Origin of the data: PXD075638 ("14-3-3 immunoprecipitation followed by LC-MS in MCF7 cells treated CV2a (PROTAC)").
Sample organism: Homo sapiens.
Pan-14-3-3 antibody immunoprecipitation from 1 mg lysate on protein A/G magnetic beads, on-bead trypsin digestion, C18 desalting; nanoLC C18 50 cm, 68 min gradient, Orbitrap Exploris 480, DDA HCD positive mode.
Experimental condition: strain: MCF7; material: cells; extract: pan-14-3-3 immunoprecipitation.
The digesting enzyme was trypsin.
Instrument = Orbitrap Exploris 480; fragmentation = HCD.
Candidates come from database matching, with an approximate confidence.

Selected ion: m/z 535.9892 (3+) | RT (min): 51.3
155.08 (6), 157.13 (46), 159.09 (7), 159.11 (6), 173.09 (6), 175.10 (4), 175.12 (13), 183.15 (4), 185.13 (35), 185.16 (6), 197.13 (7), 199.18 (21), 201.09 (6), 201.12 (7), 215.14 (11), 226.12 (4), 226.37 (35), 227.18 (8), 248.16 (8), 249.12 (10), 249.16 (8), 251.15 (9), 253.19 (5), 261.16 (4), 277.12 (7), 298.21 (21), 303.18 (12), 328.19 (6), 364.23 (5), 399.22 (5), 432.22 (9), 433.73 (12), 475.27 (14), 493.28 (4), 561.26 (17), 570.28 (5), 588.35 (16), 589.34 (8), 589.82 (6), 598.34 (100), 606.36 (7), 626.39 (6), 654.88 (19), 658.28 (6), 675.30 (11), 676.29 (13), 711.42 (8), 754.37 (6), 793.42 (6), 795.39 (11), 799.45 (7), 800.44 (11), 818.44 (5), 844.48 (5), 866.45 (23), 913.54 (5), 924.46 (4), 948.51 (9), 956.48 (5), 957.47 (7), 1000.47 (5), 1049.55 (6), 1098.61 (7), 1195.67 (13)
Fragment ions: 248.16 -> y2 +TK, 626.39 -> y6, 913.54 -> y8 +MR, 1098.61 -> y10 +GQ, 1195.67 -> y11 +P, 598.34 -> y11(2+), 654.88 -> y12(2+) +L, 711.42 -> y13(2+) +L, 185.13 -> b2 +AL, 298.21 -> b3 +L, 589.82 -> y11-NH3(2+), 157.13 -> a2, 570.28 -> int. PGQMR
Putative peptide: ALLLPGQMRPPLATK
P(correct): 99%
Calculated mass: 1604.9436 Da
Error: +1.3 ppm
Explained intensity: 38%
Cleavages seen: 7 of 14
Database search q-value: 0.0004
Species: Homo sapiens
Stretches of unproven order: A1-L2, G6-Q7, M8-R9, P10-A13, T14-K15